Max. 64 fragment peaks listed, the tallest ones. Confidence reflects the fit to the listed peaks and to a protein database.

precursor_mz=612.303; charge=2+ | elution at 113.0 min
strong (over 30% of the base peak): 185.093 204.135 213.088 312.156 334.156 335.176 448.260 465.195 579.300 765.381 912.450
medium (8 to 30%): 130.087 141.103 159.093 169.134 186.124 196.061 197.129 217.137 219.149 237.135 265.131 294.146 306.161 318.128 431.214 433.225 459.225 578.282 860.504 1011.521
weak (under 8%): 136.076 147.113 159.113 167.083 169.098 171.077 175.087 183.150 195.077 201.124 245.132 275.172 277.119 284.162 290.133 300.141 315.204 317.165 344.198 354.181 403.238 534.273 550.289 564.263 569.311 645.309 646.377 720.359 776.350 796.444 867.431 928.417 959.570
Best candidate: DPVFWMIMK[Carbamidomethyl] [55%]; DPVFWMIM[Carbamidomethyl]K [20%]; another sequence or form [25%]
Positional isomers that this scan does not fully resolve.
Identified fragments under the best match: imm(W) (159.093), internal PV-CO (169.134), a2 (185.093), y1-H2O (186.124), b2-H2O (195.077), internal PV (197.129), y1 (204.135), b2 (213.088), internal MI-CO (217.137), internal MI (245.132), a3 (284.162), internal WM-CO (290.133), b3-H2O (294.146), internal FW-CO (306.161), b3 (312.156), y2-H2O (317.165), internal WM (318.128), internal FW (334.156), y2 (335.176), internal PVF (344.198), internal WMI (431.214), internal VFW (433.225), y3 (448.260), b4 (459.225), internal FWM (465.195), internal VFWM (564.263), internal FWMI (578.282), y4 (579.300), b5 (645.309), y5 (765.381), b6 (776.350), y6 (912.450), y7 (1011.521)

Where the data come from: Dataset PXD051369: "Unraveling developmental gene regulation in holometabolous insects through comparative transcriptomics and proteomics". Sample from Bombyx mori. Sample details: material: whole animal; time: pupa, day 3 post-pupation; stage: pupa. Protease for the digest: trypsin. Instrument used: Orbitrap Exploris 480. Fragmentation used: HCD.